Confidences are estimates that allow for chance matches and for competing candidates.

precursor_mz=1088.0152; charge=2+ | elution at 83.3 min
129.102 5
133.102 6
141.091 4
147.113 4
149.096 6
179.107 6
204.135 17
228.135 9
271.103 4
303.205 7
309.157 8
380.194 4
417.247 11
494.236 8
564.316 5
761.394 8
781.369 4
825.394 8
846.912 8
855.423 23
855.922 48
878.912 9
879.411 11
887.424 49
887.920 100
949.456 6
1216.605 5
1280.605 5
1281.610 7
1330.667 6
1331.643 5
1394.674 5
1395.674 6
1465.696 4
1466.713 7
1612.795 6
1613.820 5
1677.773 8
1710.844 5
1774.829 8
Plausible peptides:
#1 INSSPPNANGGGGGGLGGM(ox)FNVGK (confidence 0.90)
Elemental formula: C90H143N29O32S; Bond coverage: 10 of 23; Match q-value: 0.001; Organism: Saccharomyces cerevisiae; Neutral mass: 2174.016 Da
Explained peaks: 887.92 (y20(2+) M+1), 887.42 (y20(2+)), 855.42 (y20-CH4SO(2+)), 204.14 (y2), 417.25 (y4), 879.41 (y20-NH3(2+) M+1), 228.14 (b2), 878.91 (y20-NH3(2+)), 825.39 (y8), 309.16 (internal PPN), 494.24 (internal PPNAN), 761.39 (y8-CH4SO), 303.21 (y3), 1281.61 (y15 M+1), 1612.80 (y19-CH4SO), 564.32 (y5), 129.10 (y1-H2O), 1280.61 (y15), 1216.61 (y15-CH4SO), 380.19 (internal PPNA), 1465.70 (y17), 147.11 (y1)

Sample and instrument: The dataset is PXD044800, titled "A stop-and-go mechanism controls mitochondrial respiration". Sample from Saccharomyces cerevisiae. The sample: material: mitochondria. Proteolysis was carried out with trypsin. Which instrument? Orbitrap Exploris 480.